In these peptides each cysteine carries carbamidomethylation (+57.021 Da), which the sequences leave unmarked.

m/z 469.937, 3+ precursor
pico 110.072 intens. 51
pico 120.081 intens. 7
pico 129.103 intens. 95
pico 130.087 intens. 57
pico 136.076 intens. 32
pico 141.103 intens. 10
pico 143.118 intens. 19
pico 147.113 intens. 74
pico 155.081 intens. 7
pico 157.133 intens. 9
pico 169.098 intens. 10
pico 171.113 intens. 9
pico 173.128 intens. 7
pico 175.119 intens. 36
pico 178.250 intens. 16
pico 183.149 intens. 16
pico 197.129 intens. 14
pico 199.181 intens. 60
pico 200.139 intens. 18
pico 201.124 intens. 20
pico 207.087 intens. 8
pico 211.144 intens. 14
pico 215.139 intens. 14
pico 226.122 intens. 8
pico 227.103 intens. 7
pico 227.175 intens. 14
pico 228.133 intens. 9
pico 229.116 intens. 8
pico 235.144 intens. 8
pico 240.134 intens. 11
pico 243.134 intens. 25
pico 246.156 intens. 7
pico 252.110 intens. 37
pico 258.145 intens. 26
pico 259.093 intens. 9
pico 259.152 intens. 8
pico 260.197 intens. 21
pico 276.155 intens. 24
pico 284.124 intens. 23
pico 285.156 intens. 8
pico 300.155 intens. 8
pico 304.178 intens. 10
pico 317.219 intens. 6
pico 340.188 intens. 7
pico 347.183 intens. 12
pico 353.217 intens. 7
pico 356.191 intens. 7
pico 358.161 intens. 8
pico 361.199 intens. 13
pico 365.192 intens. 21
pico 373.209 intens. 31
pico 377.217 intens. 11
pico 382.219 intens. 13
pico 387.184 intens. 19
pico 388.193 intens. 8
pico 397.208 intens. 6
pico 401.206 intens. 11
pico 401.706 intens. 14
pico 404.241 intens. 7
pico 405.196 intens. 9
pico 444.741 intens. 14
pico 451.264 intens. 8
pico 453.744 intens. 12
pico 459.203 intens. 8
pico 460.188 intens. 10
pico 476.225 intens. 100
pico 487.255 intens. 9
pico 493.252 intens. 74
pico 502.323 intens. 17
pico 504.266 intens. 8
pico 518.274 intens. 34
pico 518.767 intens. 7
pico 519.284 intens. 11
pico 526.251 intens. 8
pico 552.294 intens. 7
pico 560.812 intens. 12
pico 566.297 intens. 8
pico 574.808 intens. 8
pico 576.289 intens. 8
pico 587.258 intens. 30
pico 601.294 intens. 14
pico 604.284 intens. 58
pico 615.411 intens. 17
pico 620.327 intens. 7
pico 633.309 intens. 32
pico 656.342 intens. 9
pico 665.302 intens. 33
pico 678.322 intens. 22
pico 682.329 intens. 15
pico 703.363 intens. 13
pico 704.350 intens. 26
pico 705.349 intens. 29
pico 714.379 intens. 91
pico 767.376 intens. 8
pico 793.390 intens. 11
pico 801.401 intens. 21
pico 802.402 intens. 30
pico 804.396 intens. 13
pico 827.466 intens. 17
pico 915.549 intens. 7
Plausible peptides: {"HNIQGDKIELLK": "firm"}
Chemical formula: C62H106N18O19 | Monoisotopic mass: 1406.7882 Da | Intensity explained: 35% | Cleavages seen: 8 of 11 | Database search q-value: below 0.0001 | Observed mass: 1406.789 Da | Order not shown by the fragments: H1-N2, G5-D6, E9-L10
Fragment assignments: Imm-H at 110.072; y1-H2O at 129.103; y1-NH3 at 130.087; y1 at 147.113; b2 at 252.110; y2 at 260.197; b3-H2O at 347.183; internal-NIQ at 356.191; b3 at 365.192; b7-H2O++ at 388.193; b7++ at 397.208; b8-H2O++ at 444.741; b8++ at 453.744; b4-NH3 at 476.225; b4 at 493.252; y4 at 502.323; b10-NH3++ at 566.297; b10++ at 574.808; y5 at 615.411; b6 at 665.302; b7 at 793.390; y8 at 915.549
Further peaks fit a co-eluting peptide: LILNNPEK [z=2] - b2 at 227.175; y2 at 276.155; y3 at 373.209; y4 at 487.255; y5 at 601.294; y6 at 714.379; y7 at 827.466

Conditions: Sample source (organism): Moorella thermoacetica ATCC 39073. Sample conditions: strain: ATCC 39073. Enzyme used for proteolysis: trypsin. Acquisition details: instrument Orbitrap Fusion Lumos, fragmentation HCD.